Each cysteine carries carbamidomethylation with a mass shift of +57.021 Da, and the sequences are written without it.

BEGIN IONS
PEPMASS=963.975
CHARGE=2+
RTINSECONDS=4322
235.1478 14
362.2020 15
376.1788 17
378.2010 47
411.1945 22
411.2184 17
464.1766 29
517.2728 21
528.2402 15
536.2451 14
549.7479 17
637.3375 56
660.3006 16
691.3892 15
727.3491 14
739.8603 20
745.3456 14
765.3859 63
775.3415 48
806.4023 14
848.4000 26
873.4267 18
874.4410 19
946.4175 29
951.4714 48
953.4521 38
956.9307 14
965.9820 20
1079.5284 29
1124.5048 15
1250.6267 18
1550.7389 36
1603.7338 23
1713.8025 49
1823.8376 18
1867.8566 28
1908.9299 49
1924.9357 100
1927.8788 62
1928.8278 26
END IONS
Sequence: TIYANDGLQWQQFQSK (90%)
Elemental formula: C87H127N23O27
Share of listed intensity explained: 30%
Bonds covered: 7 of 15
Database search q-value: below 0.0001
Observed mass: 1925.935 Da
Explained peaks: 362.2020 [y3] | 378.2010 [b3] | 464.1766 [internal YAND] | 637.3375 [y5] | 660.3006 [b6-H2O] | 739.8603 [y12 2+] | 765.3859 [y6] | 848.4000 [b8] | 951.4714 [y7] | 1079.5284 [y8]

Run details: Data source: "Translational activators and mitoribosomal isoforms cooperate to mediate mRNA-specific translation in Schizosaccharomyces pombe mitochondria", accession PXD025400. Source organism: Schizosaccharomyces pombe 927. The study identifies translational activators (Cbp7, Cbp8) and partners controlling Cytb and Cox1 synthesis in fission yeast mitochondria. cMyc-tagged Cbp7, Mrh5 and Ppr4 were immunoprecipitated from mitochondrial extracts, with an untagged wild type as control, and co-purifying proteins were identified by LC-MS/MS. Recorded for this sample: material: mitochondria; extract: anti-cMyc immunoprecipitate. The digesting enzyme was trypsin. Data were collected on timsTOF Pro.